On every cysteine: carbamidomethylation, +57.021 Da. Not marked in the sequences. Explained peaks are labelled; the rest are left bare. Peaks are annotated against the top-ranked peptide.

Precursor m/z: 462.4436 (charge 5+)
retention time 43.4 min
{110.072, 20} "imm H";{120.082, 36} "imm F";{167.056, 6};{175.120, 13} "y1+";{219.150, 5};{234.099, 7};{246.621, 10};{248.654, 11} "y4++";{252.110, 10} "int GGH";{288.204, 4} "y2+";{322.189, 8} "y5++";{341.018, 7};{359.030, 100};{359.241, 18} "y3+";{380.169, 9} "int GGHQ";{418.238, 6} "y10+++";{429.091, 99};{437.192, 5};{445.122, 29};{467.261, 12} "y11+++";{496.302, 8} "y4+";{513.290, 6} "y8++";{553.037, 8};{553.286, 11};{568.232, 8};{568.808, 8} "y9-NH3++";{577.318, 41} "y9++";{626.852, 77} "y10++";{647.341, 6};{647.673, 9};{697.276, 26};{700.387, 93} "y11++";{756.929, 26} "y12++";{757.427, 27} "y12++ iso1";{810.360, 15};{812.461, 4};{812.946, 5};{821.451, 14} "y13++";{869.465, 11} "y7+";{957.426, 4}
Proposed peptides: {"VGGHQGMELFVQRPEFHALR": 0.99}
Modified residues: none | Elemental formula: C103H158N32O27S | Theoretical neutral mass: 2307.1695 Da | Error: +5.2 ppm | From protein: Aminoacylase-1 (ACY1, Q03154)

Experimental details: Organism: Homo sapiens. Fragmentation: HCD.